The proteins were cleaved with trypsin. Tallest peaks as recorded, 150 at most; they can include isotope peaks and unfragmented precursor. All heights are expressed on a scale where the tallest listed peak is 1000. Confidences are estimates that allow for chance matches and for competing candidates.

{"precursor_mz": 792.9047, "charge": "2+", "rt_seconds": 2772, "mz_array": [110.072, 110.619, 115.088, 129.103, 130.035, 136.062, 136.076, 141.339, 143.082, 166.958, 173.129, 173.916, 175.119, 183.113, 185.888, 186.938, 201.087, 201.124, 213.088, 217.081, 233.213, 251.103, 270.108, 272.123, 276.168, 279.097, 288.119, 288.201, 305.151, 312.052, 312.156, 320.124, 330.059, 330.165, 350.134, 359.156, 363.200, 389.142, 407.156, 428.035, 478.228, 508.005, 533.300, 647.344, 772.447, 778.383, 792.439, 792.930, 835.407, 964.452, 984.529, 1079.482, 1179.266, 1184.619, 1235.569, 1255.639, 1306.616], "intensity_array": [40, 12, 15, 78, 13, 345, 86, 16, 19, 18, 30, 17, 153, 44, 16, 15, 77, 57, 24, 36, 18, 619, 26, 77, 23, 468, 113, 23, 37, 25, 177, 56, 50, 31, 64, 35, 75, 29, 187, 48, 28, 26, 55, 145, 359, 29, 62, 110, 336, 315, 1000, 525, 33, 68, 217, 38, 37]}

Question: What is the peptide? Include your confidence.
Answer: {"LSEAAEPDIYHAIR": "secure, 99%"}

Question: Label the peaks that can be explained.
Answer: H immonium (110.072); Y immonium (136.076); a2 (173.129); y1 (175.119); b2-H2O (183.113); b2 (201.124); int(SEA-H2O) (270.108); int(EAA) (272.123); int(SEA) (288.119); y2 (288.201); b3-H2O (312.156); b3 (330.165); int(SEAA) (359.156); y6 (772.447); y8 (984.529); y10 (1184.619); y11 (1255.639)

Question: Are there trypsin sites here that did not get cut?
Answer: It has none.

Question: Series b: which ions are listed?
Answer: b2 and b3.